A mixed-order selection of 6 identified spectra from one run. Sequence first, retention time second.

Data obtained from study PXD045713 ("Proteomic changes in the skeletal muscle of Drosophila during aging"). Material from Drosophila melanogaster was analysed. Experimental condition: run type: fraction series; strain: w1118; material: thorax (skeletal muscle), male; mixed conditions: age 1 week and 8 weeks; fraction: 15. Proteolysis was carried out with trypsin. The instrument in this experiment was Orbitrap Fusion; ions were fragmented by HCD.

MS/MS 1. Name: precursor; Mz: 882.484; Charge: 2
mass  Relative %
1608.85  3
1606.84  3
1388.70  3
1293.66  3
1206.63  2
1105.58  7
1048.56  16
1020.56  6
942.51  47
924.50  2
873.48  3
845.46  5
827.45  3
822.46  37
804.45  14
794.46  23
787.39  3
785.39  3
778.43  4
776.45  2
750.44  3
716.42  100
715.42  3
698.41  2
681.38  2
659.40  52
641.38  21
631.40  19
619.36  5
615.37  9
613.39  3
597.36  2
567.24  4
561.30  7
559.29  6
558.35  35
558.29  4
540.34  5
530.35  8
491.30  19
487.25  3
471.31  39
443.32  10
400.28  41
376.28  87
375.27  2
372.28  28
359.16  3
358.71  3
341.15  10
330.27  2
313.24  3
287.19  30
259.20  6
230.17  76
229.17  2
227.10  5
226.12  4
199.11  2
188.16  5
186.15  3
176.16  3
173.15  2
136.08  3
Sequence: [+229.1629]-GLASTYPEPQDK[+229.1629] (secure)
Identified fragments:
136.08 → Imm-Y
199.11 → internal PE-CO
226.12 → internal PQ
227.10 → internal PE
230.17 → whole tag
259.20 → a(1)
287.19 → b(1)
341.15 → internal PQD
372.28 → a(2)
376.28 → y(1)
400.28 → b(2)
443.32 → a(3)
471.31 → b(3)
491.30 → y(2)
530.35 → a(4)
540.34 → b(4)-H2O
558.35 → b(4)
567.24 → internal PEPQD
619.36 → y(3)
631.40 → a(5)
641.38 → b(5)-H2O
659.40 → b(5)
698.41 → y(4)-H2O
716.42 → y(4)
794.46 → a(6)
804.45 → b(6)-H2O
822.46 → b(6)
827.45 → y(5)-H2O
845.46 → y(5)
873.48 → precursor-H2O++
924.50 → y(6)-H2O
942.51 → y(6)
1020.56 → a(8)
1048.56 → b(8)
1105.58 → y(7)
1206.63 → y(8)
1293.66 → y(9)
1388.70 → b(11)
RT: 45.1 min

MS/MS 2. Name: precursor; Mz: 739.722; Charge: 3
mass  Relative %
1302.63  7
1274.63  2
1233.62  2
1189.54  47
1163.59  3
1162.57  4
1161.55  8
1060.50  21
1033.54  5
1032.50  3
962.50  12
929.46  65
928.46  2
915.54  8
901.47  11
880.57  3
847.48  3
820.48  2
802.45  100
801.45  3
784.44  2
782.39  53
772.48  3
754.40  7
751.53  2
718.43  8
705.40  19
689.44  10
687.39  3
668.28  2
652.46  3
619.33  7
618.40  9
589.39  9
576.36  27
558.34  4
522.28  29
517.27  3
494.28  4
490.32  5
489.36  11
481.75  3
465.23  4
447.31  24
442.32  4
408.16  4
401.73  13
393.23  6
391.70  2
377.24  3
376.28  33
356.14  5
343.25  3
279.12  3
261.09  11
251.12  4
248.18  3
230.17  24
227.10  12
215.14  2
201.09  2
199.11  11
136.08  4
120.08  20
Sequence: [+229.1629]-YEPYFMEILPEEAK[+229.1629] (secure)
Identified fragments:
120.08 → Imm-F
136.08 → Imm-Y
199.11 → internal EP-CO
201.09 → internal EA
227.10 → internal EP
230.17 → whole tag
251.12 → internal FM-CO
261.09 → internal ME
279.12 → internal FM
356.14 → internal PEE
376.28 → y(1)
393.23 → b(1)
401.73 → y(5)++
408.16 → internal FME
447.31 → y(2)
494.28 → a(2)
522.28 → b(2)
558.34 → y(3)-H2O
576.36 → y(3)
619.33 → b(3)
668.28 → internal PYFME
687.39 → y(4)-H2O
705.40 → y(4)
754.40 → a(4)
782.39 → b(4)
784.44 → y(5)-H2O
802.45 → y(5)
901.47 → a(5)
915.54 → y(6)
929.46 → b(5)
1032.50 → a(6)
1060.50 → b(6)
1161.55 → a(7)
1189.54 → b(7)
1274.63 → a(8)
1302.63 → b(8)
RT: 121.3 min

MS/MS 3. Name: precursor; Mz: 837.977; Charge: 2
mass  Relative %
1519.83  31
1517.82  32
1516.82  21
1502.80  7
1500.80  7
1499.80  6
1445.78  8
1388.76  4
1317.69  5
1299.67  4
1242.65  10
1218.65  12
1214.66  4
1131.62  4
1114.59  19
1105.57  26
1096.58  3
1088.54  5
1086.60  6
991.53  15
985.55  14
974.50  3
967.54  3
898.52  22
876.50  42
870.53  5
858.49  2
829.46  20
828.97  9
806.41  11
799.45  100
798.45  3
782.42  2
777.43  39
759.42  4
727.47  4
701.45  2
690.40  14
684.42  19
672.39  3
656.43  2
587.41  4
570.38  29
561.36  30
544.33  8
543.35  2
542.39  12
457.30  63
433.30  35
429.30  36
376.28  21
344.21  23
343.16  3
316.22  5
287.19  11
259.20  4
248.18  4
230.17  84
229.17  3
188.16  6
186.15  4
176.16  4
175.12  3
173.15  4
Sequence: [+229.1629]-GGLINDVSEQGK[+229.1629] (secure)
Identified fragments:
230.17 → whole tag
259.20 → a(1)
287.19 → b(1)
316.22 → a(2)
343.16 → internal IND
344.21 → b(2)
376.28 → y(1)
429.30 → a(3)
433.30 → y(2)
457.30 → b(3)
542.39 → a(4)
543.35 → y(3)-H2O
544.33 → y(3)-NH3
561.36 → y(3)
570.38 → b(4)
656.43 → a(5)
672.39 → y(4)-H2O
684.42 → b(5)
690.40 → y(4)
759.42 → y(5)-H2O
777.43 → y(5)
782.42 → b(6)-NH3
799.45 → b(6)
828.97 → precursor-H2O++
829.46 → precursor-NH3++
858.49 → y(6)-H2O
870.53 → a(7)
876.50 → y(6)
898.52 → b(7)
967.54 → b(8)-H2O
974.50 → y(7)-NH3
985.55 → b(8)
991.53 → y(7)
1086.60 → a(9)
1088.54 → y(8)-NH3
1096.58 → b(9)-H2O
1105.57 → y(8)
1114.59 → b(9)
1214.66 → a(10)
1218.65 → y(9)
1242.65 → b(10)
1299.67 → b(11)
1388.76 → y(11)
RT: 50.4 min

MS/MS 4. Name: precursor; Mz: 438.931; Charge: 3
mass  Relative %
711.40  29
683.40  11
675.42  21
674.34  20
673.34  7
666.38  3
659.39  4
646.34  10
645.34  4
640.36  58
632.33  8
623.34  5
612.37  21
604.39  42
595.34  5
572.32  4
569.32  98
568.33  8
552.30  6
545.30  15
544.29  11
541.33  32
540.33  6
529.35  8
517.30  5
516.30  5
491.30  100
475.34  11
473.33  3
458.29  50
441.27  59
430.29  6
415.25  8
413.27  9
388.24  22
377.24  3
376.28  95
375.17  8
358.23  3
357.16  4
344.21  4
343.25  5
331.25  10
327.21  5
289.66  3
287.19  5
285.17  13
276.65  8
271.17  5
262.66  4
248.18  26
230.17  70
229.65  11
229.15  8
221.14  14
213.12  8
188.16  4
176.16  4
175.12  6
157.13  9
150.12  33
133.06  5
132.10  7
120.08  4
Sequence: [+229.1629]-PNQAAIDK[+229.1629] (probable)
Identified fragments:
230.17 → whole tag
376.28 → y(1)
413.27 → a(2)
441.27 → b(2)
491.30 → y(2)
541.33 → a(3)
552.30 → b(3)-NH3
569.32 → b(3)
604.39 → y(3)
612.37 → a(4)
623.34 → b(4)-NH3
640.36 → b(4)
675.42 → y(4)
683.40 → a(5)
711.40 → b(5)
RT: 34.7 min

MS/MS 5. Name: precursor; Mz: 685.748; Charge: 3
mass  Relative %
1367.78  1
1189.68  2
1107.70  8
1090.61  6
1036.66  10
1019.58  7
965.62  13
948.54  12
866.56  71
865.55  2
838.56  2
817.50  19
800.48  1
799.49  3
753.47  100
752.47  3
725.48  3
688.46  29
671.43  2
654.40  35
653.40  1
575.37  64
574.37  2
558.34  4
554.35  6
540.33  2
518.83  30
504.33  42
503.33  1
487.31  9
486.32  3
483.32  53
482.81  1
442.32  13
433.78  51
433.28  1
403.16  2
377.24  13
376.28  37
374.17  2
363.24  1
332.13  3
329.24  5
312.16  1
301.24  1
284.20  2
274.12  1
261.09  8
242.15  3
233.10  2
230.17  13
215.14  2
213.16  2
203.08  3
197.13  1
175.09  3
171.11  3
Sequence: [+229.1629]-VLPDVIVAAMEIAQK[+229.1629] (secure)
Identified fragments:
171.11 → internal VA
175.09 → internal AM-CO
203.08 → internal AM
213.16 → internal VI
230.17 → whole tag
233.10 → internal ME-CO
242.15 → internal VAA
261.09 → internal ME
274.12 → internal AAM
284.20 → internal IVA
301.24 → a(1)
312.16 → internal PDV
329.24 → b(1)
332.13 → internal AME
374.17 → internal MEI
376.28 → y(1)
403.16 → internal AAME
442.32 → b(2)
486.32 → y(2)-H2O
487.31 → y(2)-NH3
504.33 → y(2)
558.34 → y(3)-NH3
575.37 → y(3)
654.40 → b(4)
671.43 → y(4)-NH3
688.46 → y(4)
725.48 → a(5)
753.47 → b(5)
799.49 → y(5)-H2O
800.48 → y(5)-NH3
817.50 → y(5)
838.56 → a(6)
866.56 → b(6)
948.54 → y(6)
965.62 → b(7)
1019.58 → y(7)
1036.66 → b(8)
1090.61 → y(8)
1107.70 → b(9)
1189.68 → y(9)
1367.78 → b(11)
RT: 146.4 min

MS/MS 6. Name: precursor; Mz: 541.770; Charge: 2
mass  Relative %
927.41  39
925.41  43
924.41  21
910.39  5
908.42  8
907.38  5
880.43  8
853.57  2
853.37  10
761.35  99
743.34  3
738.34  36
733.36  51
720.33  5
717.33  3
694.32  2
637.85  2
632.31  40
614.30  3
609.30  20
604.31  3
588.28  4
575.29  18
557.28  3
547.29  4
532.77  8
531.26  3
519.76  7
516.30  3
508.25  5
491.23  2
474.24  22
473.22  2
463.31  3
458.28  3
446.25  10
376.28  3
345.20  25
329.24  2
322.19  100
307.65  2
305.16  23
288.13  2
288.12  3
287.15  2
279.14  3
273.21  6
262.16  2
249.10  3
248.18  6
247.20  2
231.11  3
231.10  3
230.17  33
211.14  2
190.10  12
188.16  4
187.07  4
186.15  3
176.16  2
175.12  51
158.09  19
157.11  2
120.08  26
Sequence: [+229.1629]-DETGEFR (secure)
Identified fragments:
120.08 → Imm-F
157.11 → y(1)-H2O
158.09 → y(1)-NH3
175.12 → y(1)
187.07 → internal GE
230.17 → whole tag
231.10 → internal ET
288.12 → internal ETG
305.16 → y(2)-NH3
322.19 → y(2)
345.20 → b(1)
446.25 → a(2)
474.24 → b(2)
491.23 → y(4)-NH3
508.25 → y(4)
532.77 → precursor-H2O++
547.29 → a(3)
557.28 → b(3)-H2O
575.29 → b(3)
604.31 → a(4)
609.30 → y(5)
614.30 → b(4)-H2O
632.31 → b(4)
720.33 → y(6)-H2O
733.36 → a(5)
738.34 → y(6)
743.34 → b(5)-H2O
761.35 → b(5)
880.43 → a(6)
908.42 → b(6)
RT: 29.7 min